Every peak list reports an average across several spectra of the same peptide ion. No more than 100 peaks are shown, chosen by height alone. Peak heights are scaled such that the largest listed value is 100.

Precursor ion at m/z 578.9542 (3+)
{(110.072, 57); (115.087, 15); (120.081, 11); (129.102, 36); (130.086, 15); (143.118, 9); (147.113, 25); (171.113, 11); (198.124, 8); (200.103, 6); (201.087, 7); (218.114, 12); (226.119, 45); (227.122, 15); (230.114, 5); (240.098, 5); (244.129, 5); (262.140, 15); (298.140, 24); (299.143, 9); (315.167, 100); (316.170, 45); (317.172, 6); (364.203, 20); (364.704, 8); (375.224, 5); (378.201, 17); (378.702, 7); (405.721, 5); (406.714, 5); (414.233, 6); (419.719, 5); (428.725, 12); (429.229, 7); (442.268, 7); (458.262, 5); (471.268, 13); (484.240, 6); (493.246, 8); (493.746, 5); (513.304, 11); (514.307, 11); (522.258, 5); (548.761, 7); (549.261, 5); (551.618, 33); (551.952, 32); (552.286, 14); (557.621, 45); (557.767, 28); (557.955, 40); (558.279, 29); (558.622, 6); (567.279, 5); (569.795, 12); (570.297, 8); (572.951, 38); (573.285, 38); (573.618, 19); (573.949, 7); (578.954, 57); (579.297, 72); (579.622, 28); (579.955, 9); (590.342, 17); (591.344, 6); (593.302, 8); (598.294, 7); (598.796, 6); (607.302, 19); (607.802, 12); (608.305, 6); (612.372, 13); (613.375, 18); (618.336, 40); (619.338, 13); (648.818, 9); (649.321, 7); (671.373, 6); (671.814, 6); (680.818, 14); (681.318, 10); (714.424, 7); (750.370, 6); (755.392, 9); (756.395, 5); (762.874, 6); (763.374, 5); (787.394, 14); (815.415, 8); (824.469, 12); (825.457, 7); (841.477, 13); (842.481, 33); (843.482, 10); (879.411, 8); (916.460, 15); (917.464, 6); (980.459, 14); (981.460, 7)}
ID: RTVNFHTEEVM(+15.99)LDK
Match probability: 0.99
Next best: none close
PTMs: oxidation on M11
Intensity explained: 65%
Stretches of unproven order: R1-N4
Peak assignments: internal-TVN 315.167; precursor^3 iso1 579.297; precursor^3 578.954; Imm-H 110.072; internal-TVN iso1 316.170; precursor-CH4SO^3 557.621; b5 618.336; precursor-CH4SO^3 iso1 557.955; precursor-H2O^3 iso1 573.285; precursor-H2O^3 572.951; y1-H2O 129.102; precursor^3 iso2 579.622; b9^2 557.767; y1 147.113; b10^2 607.302; precursor-H2O^3 iso2 573.618; a5 590.342; b6^2 378.201; y2 262.140; y1-NH3 130.086; y8-CH4SO 916.460; b11^2 680.818; y8 980.459; b4 471.268; b5 iso1 619.338; b7^2 428.725; b10^2 iso1 607.802; Imm-F 120.081; b11^2 iso1 681.318; b6 755.392; precursor^3 iso3 579.955; b8^2 493.246; y7-CH4SO 815.415; y7 879.411; y8 iso1 981.460; precursor-H2O^3 iso3 573.949; b9-H2O^2 548.761; b10-H2O^2 598.294; b6^2 iso1 378.702; b7^2 iso1 429.229; y8-CH4SO iso1 917.464; b11-H2O^2 671.814; b8-H2O^2 484.240; internal-TVN iso2 317.172; a5 iso1 591.344; b10^2 iso2 608.305; y6 750.370; b10-H2O^2 iso1 598.796; y2-H2O 244.129; b8^2 iso1 493.746; b7-H2O^2 419.719; b9-H2O^2 iso1 549.261; y3 375.224; y4 522.258; y4-CH4SO 458.262; b6 iso1 756.395

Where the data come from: The sample was taken from Escherichia coli. Ion dissociation was performed by HCD.